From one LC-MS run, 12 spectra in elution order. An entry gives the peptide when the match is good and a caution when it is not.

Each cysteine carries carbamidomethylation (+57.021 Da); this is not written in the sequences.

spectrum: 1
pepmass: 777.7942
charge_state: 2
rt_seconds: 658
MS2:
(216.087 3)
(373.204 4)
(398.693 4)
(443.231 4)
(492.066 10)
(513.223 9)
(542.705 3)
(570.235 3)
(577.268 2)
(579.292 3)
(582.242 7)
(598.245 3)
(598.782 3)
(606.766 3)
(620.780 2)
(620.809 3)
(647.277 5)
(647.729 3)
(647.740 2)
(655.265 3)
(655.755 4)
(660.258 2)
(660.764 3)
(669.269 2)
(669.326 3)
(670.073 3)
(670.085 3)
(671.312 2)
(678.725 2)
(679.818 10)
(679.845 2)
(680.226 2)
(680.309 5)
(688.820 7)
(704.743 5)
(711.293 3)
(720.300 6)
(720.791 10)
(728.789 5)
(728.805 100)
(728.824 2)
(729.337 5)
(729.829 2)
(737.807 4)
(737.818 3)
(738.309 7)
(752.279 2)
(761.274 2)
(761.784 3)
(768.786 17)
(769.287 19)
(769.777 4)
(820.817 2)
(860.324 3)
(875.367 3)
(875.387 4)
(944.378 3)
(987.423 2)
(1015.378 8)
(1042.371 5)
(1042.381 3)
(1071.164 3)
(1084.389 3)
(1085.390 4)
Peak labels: 373.204 (y3); 513.223 (b5); 542.705 (b10-H3PO4++); 579.292 (y5-H3PO4); 582.242 (b6-H3PO4); 598.245 (y11-H3PO4++); 655.265 (y12-H3PO4++); 655.755 (b12-H3PO4++); 680.226 (b6); 704.743 (b12++); 728.805 (prec-H3PO4++); 761.274 (y6-NH3); 768.786 (prec-H2O++); 769.287 (prec-NH3++); 860.324 (b8-H2O); 875.367 (y7); 944.378 (y8-H3PO4); 1015.378 (b9); 1042.371 (y8); 1084.389 (b10-H3PO4)
Best candidate: FNGGHS[+79.9663]PTHS[+79.9663]PEK, probability 95%
Modified residues: phosphorylation on S6 and phosphorylation on S10
Explained intensity: 55%

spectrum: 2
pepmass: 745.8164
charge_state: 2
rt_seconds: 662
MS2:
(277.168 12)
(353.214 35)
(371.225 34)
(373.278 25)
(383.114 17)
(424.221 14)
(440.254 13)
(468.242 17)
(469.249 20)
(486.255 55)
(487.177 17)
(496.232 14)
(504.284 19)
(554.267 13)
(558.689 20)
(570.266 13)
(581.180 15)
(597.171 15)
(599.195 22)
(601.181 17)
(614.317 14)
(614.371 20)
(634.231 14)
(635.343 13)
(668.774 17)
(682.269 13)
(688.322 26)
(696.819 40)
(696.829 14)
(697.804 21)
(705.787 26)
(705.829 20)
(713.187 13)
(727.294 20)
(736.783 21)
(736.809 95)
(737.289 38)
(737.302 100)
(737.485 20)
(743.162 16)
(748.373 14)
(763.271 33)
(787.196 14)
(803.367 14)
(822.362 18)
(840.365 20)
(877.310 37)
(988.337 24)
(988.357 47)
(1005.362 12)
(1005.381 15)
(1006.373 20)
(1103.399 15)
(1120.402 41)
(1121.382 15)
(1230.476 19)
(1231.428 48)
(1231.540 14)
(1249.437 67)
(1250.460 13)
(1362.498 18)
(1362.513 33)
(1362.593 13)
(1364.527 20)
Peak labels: 353.214 (b3-H2O); 371.225 (b3); 468.242 (b4-H2O); 486.255 (b4); 487.177 (EDQN internal); 614.317 (b5); 634.231 (y4); 696.819 (prec-H3PO4++); 736.809 (prec-H2O++); 737.302 (prec-NH3++); 763.271 (y5); 840.365 (b7-NH3); 877.310 (y6); 988.337 (y7-NH3); 1005.362 (y7); 1120.402 (y8); 1231.428 (y9-H2O); 1249.437 (y9); 1362.513 (y10)
Best candidate: KLEDQNEY[+79.9663]ESR, probability 99%
Modified residues: phosphorylation on Y8
Explained intensity: 47%

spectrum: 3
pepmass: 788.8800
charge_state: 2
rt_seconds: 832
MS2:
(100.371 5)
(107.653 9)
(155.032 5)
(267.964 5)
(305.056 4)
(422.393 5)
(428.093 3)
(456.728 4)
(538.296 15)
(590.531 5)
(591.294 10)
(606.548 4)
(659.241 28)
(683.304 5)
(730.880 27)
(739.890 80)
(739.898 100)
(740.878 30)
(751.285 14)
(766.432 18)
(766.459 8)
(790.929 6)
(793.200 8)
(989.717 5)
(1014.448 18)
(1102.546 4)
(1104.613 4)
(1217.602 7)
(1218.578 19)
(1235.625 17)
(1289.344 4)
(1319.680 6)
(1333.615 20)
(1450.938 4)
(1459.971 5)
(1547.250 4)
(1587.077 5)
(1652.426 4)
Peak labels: 456.728 (y8++); 739.890 (prec-H3PO4++); 1218.578 (b10); 1235.625 (b11-H3PO4); 1333.615 (b11)
Best candidate: RES[+79.9663]LVHVPGYDPK, probability 50%; alternatively RESLVHVPGY[+79.9663]DPK, probability 40%
The fragments leave the site open.

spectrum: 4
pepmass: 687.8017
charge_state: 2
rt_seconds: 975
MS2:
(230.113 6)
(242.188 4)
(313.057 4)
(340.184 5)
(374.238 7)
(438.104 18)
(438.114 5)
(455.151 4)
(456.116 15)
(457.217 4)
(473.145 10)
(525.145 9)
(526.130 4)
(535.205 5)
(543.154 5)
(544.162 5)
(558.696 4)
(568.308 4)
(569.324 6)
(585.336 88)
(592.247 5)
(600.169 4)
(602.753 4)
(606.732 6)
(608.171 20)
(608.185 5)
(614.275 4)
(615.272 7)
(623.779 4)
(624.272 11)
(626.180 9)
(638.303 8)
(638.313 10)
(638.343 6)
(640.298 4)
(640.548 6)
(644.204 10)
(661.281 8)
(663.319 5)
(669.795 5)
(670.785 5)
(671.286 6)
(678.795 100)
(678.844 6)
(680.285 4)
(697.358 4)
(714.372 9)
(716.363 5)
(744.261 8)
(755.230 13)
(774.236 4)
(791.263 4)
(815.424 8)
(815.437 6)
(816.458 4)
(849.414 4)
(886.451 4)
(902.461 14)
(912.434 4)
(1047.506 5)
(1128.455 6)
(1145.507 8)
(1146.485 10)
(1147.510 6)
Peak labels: 230.113 (b2); 242.188 (y2-H2O); 374.238 (y3); 456.116 (b3-NH3); 473.145 (b3); 543.154 (b4-NH3); 568.308 (y5-NH3); 585.336 (y5); 623.779 (y10++); 644.204 (b5-NH3); 678.795 (prec-H2O++); 697.358 (y6-NH3); 714.372 (y6); 815.424 (y7); 902.461 (y8); 1128.455 (y9-NH3); 1145.507 (y9)
Best candidate: QTY[+79.9663]STEPNNLK, probability 99%
Modified residues: phosphorylation on Y3
Explained intensity: 50%

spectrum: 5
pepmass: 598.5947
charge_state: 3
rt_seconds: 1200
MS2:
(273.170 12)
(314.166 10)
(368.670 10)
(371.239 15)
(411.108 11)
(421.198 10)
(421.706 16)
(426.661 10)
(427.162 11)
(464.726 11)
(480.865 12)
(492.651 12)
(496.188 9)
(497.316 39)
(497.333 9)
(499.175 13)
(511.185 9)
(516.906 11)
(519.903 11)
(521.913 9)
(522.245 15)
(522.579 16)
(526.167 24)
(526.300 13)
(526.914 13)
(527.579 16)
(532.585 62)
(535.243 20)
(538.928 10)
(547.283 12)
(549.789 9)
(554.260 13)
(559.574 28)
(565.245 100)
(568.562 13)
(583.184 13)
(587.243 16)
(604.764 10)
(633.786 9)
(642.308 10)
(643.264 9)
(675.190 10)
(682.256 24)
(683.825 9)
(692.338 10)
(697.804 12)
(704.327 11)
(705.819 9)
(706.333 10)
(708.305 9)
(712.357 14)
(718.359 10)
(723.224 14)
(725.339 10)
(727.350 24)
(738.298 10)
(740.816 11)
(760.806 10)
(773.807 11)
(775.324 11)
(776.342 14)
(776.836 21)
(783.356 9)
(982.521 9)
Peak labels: 497.316 (y4); 547.283 (y9-H2O++); 727.350 (y13-H3PO4++); 740.816 (y12++); 776.342 (y13++); 982.521 (y8)
Best candidate: NQAS[+79.9663]DSENEELPKPR, probability 55%; alternatively NQASDS[+79.9663]ENEELPKPR, probability 35%
The fragments leave the site open.

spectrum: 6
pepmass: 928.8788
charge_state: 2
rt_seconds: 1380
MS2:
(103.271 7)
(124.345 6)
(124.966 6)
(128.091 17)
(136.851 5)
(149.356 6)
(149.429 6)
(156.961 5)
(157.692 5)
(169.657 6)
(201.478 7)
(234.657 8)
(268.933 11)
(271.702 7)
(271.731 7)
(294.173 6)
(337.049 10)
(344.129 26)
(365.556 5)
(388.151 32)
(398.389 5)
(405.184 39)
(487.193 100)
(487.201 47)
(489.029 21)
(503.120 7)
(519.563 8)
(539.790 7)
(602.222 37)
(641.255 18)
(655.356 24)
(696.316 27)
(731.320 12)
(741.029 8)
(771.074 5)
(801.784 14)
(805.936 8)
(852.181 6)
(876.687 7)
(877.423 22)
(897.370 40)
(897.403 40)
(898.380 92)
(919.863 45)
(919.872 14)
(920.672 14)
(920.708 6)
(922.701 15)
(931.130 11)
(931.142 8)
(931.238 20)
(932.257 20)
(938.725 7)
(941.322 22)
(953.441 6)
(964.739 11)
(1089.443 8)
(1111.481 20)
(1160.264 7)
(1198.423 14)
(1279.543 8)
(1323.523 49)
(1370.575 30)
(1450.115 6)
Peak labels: 388.151 (b3-NH3); 405.184 (b3); 487.193 (y3); 602.222 (y4); 919.872 (prec-H2O++); 1323.523 (y10); 1370.575 (b11)
Best candidate: FQEEMDTVM[+15.9949]KDPY[+79.9663]K, probability 60%; alternatively FQEEM[+15.9949]DTVMKDPY[+79.9663]K, probability 30%
The fragments leave the site open.

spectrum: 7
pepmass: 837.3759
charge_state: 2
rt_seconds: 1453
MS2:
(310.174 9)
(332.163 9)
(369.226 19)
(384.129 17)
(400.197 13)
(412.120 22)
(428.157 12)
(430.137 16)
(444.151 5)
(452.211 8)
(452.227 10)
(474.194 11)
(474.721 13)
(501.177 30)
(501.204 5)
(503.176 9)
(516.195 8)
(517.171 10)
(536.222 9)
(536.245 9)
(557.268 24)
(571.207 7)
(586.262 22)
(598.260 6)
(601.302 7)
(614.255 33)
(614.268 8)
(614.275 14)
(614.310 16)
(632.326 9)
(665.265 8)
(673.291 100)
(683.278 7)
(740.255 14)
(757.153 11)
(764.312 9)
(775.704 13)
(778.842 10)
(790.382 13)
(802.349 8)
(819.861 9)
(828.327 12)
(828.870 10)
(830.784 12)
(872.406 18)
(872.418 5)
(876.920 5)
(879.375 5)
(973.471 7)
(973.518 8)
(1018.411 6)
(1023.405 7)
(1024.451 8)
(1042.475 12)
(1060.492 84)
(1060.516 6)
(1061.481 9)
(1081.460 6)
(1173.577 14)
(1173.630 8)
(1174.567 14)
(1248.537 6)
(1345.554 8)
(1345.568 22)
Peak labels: 412.120 (b3-H2O); 430.137 (b3); 501.177 (b4); 557.268 (y5); 586.262 (a5); 614.255 (b5); 683.278 (b6-H2O); 764.312 (b14++); 802.349 (b7); 828.870 (prec-NH3++); 872.406 (y8); 973.471 (y9); 1018.411 (b9); 1042.475 (y10-H2O); 1060.492 (y10); 1173.577 (y11)
Best candidate: Y[+79.9663]SVAISTSEVGTDHK, probability 99%
Modified residues: phosphorylation on Y1
Explained intensity: 36%

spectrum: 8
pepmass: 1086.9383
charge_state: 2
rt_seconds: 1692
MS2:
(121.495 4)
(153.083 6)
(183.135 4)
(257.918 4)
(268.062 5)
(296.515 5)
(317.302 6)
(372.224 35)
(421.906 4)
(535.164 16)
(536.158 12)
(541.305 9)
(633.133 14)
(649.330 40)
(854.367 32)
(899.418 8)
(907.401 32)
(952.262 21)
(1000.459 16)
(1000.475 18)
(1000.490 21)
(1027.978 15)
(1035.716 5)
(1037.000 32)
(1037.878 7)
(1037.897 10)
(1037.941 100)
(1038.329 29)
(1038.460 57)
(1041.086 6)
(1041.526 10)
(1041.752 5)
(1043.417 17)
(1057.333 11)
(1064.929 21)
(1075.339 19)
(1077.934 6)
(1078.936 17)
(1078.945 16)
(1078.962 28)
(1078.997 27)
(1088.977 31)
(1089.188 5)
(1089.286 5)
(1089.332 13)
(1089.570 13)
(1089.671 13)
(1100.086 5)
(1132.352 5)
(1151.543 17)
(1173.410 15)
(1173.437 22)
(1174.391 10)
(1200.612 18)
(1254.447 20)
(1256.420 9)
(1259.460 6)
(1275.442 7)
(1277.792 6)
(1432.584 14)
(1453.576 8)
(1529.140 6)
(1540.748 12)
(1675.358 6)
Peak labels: 372.224 (y3); 535.164 (b5-H3PO4); 633.133 (b5); 649.330 (y5); 854.367 (y14++); 899.418 (y7); 1000.475 (y8); 1037.941 (prec-H3PO4++); 1043.417 (y17++); 1077.934 (prec-H2O++); 1173.410 (b10); 1200.612 (y10); 1256.420 (b11-H2O); 1540.748 (y13)
Best candidate: SCSMS[+79.9663]PQDTVTSYNYPQK, probability 70%; alternatively S[+79.9663]CSMSPQDTVTSYNYPQK, probability 15%
The fragments leave the site open.

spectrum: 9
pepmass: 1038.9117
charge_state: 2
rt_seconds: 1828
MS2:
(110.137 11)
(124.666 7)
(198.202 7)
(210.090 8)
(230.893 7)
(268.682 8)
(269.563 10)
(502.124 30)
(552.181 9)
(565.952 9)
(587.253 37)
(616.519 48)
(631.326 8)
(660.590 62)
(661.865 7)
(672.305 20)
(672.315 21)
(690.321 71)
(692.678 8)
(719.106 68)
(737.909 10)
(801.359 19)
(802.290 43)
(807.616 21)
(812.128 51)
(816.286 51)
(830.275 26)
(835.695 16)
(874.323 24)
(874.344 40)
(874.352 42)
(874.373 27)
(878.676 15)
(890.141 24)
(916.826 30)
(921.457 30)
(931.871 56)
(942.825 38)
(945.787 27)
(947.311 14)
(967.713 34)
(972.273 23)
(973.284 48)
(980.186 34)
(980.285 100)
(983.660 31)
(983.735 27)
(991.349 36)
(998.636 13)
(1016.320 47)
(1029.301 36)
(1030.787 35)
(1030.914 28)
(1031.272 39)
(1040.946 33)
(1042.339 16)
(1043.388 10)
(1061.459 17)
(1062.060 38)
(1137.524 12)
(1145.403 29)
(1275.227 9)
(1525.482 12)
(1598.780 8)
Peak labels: 587.253 (b5); 672.315 (y6-H2O); 690.321 (y6); 801.359 (y7-NH3); 830.275 (b6); 874.344 (y13++); 1061.459 (y9); 1145.403 (b8)
Best candidate: SEIPCY[+79.9663]WENQPTGCQK, probability 90%
Modified residues: phosphorylation on Y6
Explained intensity: 15%

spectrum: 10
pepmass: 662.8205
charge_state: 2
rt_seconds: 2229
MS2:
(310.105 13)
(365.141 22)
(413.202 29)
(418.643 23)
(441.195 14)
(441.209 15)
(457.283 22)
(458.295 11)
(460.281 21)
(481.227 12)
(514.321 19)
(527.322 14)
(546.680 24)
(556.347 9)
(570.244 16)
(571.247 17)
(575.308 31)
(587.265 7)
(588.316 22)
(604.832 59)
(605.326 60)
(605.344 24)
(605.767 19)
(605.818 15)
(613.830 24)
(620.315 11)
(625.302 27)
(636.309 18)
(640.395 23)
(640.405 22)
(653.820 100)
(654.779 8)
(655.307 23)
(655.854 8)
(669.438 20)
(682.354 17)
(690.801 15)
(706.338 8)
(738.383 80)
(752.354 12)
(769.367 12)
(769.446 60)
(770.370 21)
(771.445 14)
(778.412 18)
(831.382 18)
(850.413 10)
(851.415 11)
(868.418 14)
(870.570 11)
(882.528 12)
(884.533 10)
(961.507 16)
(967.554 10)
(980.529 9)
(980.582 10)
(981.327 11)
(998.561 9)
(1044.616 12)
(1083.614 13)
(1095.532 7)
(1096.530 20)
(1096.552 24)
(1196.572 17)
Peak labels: 441.195 (b4-NH3); 458.295 (y4); 527.322 (y5-H3PO4); 570.244 (b5-NH3); 587.265 (b5); 613.830 (prec-H3PO4++); 625.302 (y5); 640.405 (y6-H3PO4); 653.820 (prec-H2O++); 738.383 (y6); 769.367 (b7-H3PO4); 769.446 (y7-H3PO4); 850.413 (y7-NH3); 882.528 (y8-H3PO4); 1095.532 (y9); 1196.572 (y10)
Best candidate: QTDLELS[+79.9663]PLTK, probability 98%
Modified residues: phosphorylation on S7
Explained intensity: 33%

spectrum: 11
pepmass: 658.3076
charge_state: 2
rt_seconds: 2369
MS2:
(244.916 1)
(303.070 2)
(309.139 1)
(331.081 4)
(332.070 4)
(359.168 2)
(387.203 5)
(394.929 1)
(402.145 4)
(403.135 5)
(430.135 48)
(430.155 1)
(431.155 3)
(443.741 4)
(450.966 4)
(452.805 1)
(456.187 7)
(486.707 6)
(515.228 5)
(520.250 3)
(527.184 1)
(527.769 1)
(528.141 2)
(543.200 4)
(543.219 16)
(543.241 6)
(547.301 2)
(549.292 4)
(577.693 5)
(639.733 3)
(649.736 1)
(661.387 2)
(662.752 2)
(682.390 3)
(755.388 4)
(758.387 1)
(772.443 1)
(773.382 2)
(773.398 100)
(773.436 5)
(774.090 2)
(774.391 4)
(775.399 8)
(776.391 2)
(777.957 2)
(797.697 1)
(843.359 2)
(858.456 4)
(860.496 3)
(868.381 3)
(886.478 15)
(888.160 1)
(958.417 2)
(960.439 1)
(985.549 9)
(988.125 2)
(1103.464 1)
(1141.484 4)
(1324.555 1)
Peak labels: 303.070 (a2); 387.203 (y6++); 402.145 (a3); 430.135 (b3); 443.741 (y7++); 456.187 (Y[+79.9663]VL internal); 515.228 (a4); 543.219 (b4); 547.301 (y4); 755.388 (y6-H2O); 773.398 (y6); 868.381 (b7); 886.478 (y7); 985.549 (y8); 1141.484 (b9)
Best candidate: SY[+79.9663]VLPEVICR, probability 95%; alternatively S[+79.9663]YVLPEVICR, probability 5%
The fragments leave the site open.
Modified residues: phosphorylation on Y2
Explained intensity: 65%

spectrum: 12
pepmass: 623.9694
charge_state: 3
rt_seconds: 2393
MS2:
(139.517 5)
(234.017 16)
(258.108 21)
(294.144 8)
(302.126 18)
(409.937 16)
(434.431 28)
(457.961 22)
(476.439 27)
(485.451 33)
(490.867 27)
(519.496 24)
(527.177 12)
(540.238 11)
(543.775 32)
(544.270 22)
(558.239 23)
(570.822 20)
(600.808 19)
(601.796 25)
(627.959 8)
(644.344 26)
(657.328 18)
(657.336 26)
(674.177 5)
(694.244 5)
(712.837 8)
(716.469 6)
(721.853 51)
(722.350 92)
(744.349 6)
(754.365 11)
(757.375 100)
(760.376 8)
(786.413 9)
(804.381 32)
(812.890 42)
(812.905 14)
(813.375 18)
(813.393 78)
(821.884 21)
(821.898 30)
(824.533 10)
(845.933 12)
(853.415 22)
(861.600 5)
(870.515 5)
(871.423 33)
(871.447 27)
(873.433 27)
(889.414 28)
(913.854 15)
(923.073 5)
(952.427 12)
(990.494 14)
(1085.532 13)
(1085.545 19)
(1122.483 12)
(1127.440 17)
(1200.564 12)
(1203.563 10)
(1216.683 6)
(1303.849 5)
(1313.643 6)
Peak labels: 657.328 (y10++); 712.837 (y11-H2O++); 721.853 (y11++); 757.375 (y12++); 760.376 (y5); 812.890 (y13-H2O++); 813.375 (y13-NH3++); 813.393 (y13-H2O++ M+1); 821.884 (y13++); 871.423 (y14++); 889.414 (y6); 1085.545 (y8); 1200.564 (y9); 1313.643 (y10)
Best candidate: GAVEAELDPVEY[+79.9663]TLRK, probability 99%
Modified residues: phosphorylation on Y12
Explained intensity: 33%

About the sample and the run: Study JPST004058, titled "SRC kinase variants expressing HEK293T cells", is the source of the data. Organism: Homo sapiens. The sample: strain: HEK293T; material: cell lysate; extract: TiO2 phosphopeptide enrichment. Digest: trypsin.